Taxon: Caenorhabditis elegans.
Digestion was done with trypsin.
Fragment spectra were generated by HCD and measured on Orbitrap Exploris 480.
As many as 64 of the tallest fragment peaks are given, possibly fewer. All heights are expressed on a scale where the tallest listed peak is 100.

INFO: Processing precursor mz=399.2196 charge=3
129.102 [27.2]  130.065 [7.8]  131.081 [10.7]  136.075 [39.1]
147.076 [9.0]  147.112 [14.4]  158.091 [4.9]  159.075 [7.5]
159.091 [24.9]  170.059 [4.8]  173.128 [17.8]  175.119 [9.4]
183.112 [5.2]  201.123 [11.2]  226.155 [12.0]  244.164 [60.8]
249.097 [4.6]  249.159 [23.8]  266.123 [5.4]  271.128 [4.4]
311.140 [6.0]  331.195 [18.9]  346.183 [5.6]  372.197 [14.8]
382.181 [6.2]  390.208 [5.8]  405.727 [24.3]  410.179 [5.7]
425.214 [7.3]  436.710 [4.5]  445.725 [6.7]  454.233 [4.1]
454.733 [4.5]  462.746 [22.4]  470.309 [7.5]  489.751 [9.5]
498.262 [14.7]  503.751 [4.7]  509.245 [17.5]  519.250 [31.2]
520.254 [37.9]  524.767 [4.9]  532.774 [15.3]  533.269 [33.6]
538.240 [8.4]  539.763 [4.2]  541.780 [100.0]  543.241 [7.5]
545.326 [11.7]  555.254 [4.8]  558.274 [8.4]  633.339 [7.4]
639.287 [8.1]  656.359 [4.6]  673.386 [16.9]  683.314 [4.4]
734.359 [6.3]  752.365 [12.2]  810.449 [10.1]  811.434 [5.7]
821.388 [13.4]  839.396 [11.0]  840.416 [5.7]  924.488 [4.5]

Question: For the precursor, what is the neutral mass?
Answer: 1194.637 Da. Working: subtract the proton mass 1.00728 from the m/z, then multiply by 3.

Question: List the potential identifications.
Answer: ISANHQTLSPK (prob. 0.99)

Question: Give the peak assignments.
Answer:
y10^2: 541.780
y2: 244.164
y10-NH3^2: 533.269
y1-H2O: 129.102
y7^2: 405.727
y8^2: 462.746
y3: 331.195
a2: 173.128
y6: 673.386
y10-H2O^2: 532.774
y9^2: 498.262
y1: 147.112
b7: 752.365
y2-H2O: 226.155
y5: 545.326
b2: 201.123
int. SA-CO: 131.081
y7: 810.449
y9-NH3^2: 489.751
int. SA: 159.075
b7-H2O: 734.359
int. SANH: 410.179
int. HQ: 266.123
b2-H2O: 183.112
y6-NH3: 656.359
y8: 924.488
y8-NH3^2 M+1: 454.733
y8-NH3^2: 454.233

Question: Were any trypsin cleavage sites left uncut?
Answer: None were missed.

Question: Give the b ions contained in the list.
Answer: b2 and b7.

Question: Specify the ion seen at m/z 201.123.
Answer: The identity of the m/z 201.123 peak is b2: the first 2 residues (IS), charge 1+.

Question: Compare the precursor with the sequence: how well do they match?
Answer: Error +1.1 ppm vs. calculated m/z 399.2192.